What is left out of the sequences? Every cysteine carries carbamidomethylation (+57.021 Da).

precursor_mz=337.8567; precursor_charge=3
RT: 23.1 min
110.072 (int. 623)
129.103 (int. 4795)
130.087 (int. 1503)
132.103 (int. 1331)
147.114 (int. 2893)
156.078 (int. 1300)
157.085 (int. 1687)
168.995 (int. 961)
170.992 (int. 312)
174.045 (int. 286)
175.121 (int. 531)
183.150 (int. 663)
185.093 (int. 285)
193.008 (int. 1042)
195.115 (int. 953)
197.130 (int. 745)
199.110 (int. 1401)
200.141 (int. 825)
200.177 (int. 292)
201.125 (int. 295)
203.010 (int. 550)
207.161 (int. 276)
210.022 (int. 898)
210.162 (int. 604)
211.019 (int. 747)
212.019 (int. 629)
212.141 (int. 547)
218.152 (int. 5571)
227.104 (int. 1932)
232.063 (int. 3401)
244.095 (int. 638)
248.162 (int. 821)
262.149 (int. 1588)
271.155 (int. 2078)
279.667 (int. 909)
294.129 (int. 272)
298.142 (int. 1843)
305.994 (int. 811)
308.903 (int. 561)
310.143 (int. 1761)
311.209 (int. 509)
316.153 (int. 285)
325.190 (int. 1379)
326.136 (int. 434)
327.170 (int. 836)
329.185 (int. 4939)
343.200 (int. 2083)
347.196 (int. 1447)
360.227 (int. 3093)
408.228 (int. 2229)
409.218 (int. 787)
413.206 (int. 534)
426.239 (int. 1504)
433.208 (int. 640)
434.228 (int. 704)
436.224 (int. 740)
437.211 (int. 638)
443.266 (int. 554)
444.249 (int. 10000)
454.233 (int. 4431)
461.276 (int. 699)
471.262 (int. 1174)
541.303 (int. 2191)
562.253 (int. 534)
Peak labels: y1 +K = 147.114, y2 +A = 218.152, y3 +E = 347.196, y4 +P = 444.249, y5 +P = 541.303, y5^2+ = 271.155, b3 +KVD = 343.200, b4 +Q = 471.262, y1-H2O = 129.103, y1-NH3 = 130.087, y2-H2O = 200.141, y2-NH3 = 201.125, y3-H2O = 329.185, y4-H2O = 426.239, y5-H2O^2+ = 262.149, b2-H2O = 210.162, b3-H2O = 325.190, b4-NH3 = 454.233, a2 = 200.177, a4 = 443.266, int PP = 195.115, int PE-CO = 199.110, int PE = 227.104, int DQ = 244.095, int PEA = 298.142
Best hit: KVDQPPEAK
ID confidence: 99%
Cleavages seen: 6 of 8
Species: Homo sapiens
Measured neutral mass: 1010.548 Da
Residues whose order the peaks leave open: K1-D3

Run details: Taxon: Homo sapiens. The digestion used trypsin. Precursor fragmentation: HCD.